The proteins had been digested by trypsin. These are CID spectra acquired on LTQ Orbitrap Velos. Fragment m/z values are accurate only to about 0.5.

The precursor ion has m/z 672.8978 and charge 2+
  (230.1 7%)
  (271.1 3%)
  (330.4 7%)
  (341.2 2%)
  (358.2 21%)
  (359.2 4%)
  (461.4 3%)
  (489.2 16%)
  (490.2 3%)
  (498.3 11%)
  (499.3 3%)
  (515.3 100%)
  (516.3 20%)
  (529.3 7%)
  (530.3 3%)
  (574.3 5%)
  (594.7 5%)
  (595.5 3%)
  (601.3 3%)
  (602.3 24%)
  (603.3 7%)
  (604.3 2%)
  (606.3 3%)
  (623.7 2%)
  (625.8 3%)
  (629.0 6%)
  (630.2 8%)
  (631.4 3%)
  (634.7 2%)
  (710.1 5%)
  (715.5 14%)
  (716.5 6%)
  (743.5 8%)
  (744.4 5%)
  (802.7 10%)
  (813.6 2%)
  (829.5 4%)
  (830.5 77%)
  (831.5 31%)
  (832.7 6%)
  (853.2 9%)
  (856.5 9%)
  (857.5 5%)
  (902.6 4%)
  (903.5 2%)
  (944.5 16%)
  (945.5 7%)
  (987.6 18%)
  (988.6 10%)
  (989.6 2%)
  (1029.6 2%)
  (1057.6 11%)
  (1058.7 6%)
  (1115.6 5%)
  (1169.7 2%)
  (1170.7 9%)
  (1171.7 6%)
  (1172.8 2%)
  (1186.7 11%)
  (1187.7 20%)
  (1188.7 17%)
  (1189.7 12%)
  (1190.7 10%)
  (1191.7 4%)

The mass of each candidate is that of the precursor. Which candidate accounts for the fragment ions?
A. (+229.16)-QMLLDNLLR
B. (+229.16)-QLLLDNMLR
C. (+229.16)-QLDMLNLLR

Option: A; peptide: (+229.16)-QMLLDNLLR. Matched b and y ion counts: 13 for A, 4 for B and 7 for C.

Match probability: 99%
Marked peaks: 515.3: y4, 630.2: y5, 743.5: y6, 856.5: y7, 987.6: y8, 358.2: b1, 489.2: b2, 602.3: b3, 715.5: b4, 830.5: b5, 944.5: b6, 1057.6: b7, 1170.7: b8, 271.1: y2-NH3, 498.3: y4-NH3, 813.6: b5-NH3, 330.4: a1, 461.4: a2, 574.3: a3, 1029.6: a7, 359.2: b1 isotope, 490.2: b2 isotope, 499.3: y4-NH3 isotope, 516.3: y4 isotope, 603.3: b3 isotope, 631.4: y5 isotope, 716.5: b4 isotope, 744.4: y6 isotope, 831.5: b5 isotope, 857.5: y7 isotope, 945.5: b6 isotope, 988.6: y8 isotope, 1058.7: b7 isotope, 1171.7: b8 isotope